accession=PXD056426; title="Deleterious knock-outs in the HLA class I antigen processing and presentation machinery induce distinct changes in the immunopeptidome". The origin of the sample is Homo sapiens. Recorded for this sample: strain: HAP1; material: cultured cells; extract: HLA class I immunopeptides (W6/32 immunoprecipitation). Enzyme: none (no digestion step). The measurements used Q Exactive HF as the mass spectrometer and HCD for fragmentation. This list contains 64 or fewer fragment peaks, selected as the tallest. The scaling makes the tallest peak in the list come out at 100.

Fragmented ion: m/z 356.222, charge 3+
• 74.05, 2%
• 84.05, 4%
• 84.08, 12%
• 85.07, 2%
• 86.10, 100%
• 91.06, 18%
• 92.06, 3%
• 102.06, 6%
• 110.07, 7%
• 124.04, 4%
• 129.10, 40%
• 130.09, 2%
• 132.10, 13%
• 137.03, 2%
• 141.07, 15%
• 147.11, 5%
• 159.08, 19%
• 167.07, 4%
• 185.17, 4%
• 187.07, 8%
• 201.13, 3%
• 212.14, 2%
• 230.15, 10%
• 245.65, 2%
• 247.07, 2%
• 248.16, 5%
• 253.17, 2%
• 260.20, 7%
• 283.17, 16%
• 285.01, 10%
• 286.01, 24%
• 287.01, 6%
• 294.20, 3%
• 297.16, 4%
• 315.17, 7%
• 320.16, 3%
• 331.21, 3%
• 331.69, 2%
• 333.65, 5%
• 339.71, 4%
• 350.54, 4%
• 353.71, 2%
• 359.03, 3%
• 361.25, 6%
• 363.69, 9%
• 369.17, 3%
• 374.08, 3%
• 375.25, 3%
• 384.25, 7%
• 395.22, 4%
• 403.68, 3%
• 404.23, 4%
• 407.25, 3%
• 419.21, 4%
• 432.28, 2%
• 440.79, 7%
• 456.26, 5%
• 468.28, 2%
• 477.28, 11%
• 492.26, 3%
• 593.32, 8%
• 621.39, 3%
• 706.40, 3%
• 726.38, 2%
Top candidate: GELRHITKL (99%)
Modified residues: none | Monoisotopic mass: 1065.6295 Da | Explained intensity: 52% | Bond coverage: 7 of 8 | Protein match: SRSF protein kinase 2 (SRPK2, P78362) | Protein positions: 628-636 | Species: Homo sapiens
Ions assigned: 84.05: immonium E-H2O; 84.08: immonium K-NH3; 86.10: immonium L/I; 102.06: immonium E; 110.07: immonium H; 132.10: y1; 159.08: a2; 187.07: b2; 212.14: int TK-H2O; 230.15: int TK; 260.20: y2; 294.20: y7+++; 297.16: b5++; 350.54: precursor-NH3+++; 353.71: b6++; 361.25: y3; 375.25: y6-H2O++; 384.25: y6++; 395.22: b7-H2O++; 404.23: b7++; 407.25: int LRH; 432.28: y7-NH3++; 440.79: y7++; 456.26: b4; 468.28: b8++; 593.32: b5; 706.40: b6